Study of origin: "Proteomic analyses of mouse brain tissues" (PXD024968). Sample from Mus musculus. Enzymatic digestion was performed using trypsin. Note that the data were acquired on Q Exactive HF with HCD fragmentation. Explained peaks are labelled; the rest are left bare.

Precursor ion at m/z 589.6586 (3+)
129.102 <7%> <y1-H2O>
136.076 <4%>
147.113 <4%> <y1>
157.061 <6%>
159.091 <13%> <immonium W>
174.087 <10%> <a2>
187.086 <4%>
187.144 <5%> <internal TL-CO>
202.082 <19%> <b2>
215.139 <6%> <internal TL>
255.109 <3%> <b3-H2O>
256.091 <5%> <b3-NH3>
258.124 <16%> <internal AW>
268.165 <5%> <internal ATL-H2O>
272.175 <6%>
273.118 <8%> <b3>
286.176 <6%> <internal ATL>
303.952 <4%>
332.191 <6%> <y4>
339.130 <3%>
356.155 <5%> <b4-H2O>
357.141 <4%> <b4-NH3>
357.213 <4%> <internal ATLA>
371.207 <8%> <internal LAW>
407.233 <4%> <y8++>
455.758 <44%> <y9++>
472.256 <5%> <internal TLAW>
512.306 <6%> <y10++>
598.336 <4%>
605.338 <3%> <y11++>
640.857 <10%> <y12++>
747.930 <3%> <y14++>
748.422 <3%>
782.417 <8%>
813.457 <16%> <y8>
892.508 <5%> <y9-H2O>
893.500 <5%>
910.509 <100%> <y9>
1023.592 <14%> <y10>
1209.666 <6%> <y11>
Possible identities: {"NSATLAWLPPLRDGGAK": "secure"}
Elemental formula: C79H127N23O23
Monoisotopic mass: 1765.9475 Da
Mass error: +3.6 ppm
Intensity explained: 88%
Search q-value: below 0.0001
Protein match: Titin (Ttn, A2ASS6)
Precursor neutral mass: 1765.954 Da